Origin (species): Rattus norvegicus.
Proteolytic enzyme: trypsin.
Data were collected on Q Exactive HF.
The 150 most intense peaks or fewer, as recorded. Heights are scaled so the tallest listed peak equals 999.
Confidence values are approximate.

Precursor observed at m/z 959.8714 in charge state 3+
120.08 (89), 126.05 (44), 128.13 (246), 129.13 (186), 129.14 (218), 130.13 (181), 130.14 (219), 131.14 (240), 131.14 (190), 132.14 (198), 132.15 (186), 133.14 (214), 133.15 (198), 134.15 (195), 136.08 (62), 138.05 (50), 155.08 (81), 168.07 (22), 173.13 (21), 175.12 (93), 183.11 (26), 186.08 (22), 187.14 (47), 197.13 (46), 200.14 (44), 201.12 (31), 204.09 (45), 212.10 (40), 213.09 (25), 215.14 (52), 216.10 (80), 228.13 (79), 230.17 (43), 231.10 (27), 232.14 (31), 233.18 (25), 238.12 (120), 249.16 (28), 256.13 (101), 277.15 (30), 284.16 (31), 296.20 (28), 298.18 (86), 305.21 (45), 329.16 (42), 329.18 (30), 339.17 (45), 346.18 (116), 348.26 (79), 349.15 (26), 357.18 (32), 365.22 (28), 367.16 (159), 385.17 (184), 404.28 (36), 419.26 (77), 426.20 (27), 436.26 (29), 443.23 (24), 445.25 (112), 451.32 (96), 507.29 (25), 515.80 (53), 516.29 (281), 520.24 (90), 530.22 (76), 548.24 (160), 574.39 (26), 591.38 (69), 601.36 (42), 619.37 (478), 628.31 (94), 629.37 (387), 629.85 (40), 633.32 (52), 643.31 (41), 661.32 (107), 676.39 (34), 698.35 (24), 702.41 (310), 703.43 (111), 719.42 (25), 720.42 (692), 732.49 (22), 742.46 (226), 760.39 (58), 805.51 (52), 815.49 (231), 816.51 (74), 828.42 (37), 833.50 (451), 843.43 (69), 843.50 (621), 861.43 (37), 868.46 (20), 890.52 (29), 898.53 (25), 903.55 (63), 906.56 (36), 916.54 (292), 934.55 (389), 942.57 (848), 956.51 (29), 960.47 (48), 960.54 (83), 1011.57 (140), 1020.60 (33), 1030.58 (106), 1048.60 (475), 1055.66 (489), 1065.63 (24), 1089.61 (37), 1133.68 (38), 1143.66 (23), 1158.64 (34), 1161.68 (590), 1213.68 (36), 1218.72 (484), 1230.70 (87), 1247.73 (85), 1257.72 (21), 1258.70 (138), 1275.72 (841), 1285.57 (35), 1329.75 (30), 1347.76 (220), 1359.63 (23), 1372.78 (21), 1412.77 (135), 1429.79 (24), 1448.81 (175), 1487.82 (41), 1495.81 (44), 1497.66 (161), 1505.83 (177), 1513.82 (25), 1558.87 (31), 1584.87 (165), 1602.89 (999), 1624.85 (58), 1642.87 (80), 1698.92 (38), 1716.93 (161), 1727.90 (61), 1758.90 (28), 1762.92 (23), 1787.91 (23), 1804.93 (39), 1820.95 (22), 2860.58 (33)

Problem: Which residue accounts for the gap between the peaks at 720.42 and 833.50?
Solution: The spacing comes out at 113.08. That corresponds to leucine or isoleucine (L/I), residue mass 113.08.

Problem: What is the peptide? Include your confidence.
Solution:
1. (+304.21)-NSITLTNLNPGTEYIVTIIAVNGR	99%

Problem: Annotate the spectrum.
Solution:
mz,ion
128.13,reporter ion
129.13,reporter ion
129.14,reporter ion
130.13,reporter ion
130.14,reporter ion
131.14,reporter ion
131.14,reporter ion
132.14,reporter ion
132.15,reporter ion
133.14,reporter ion
133.15,reporter ion
134.15,reporter ion
136.08,imm. Y
155.08,internal-PG
173.13,internal-SI-CO
175.12,y1
183.11,internal-SI-H2O
187.14,internal-IT-CO
197.13,internal-IT-H2O
200.14,internal-NL-CO
201.12,internal-SI
212.10,internal-NP
213.09,internal-TE-H2O
215.14,internal-IT
216.10,internal-TN
228.13,internal-NL
231.10,internal-TE
232.14,y2
238.12,internal-PGT-H2O
249.16,internal-YI-CO
256.13,internal-PGT
277.15,internal-YI
305.21,cleaved tag
329.16,y3-NH3
329.18,internal-LTN
346.18,y3
385.17,internal-PGTE
419.26,b1
443.23,internal-TNLN
445.25,y4
516.29,y5
548.24,internal-PGTEY
591.38,a3
601.36,b3-H2O
619.37,b3
629.37,y6
661.32,internal-PGTEYI
702.41,b4-H2O
720.42,b4
742.46,y7
805.51,a5
815.49,b5-H2O
833.50,b5
843.50,y8
906.56,a6
916.54,b6-H2O
934.55,b6
942.57,y9
1020.60,a7
1030.58,b7-H2O
1048.60,b7
1055.66,y10
1133.68,a8
1143.66,b8-H2O
1161.68,b8
1218.72,y11
1247.73,a9
1257.72,b9-H2O
1258.70,b9-NH3
1275.72,b9
1329.75,y12-H2O
1347.76,y12
1372.78,b10
1412.77,b11-NH3
1429.79,b11
1448.81,y13
1487.82,y14-H2O
1505.83,y14
1513.82,b12-NH3
1584.87,y15-H2O
1602.89,y15
1642.87,b13-NH3
1698.92,y16-H2O
1716.93,y16
1804.93,b14-H2O

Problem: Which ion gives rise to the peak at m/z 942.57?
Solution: The peak at m/z 942.57 is assigned to y9, which represents the last 9 residues (VTIIAVNGR), charge 1+.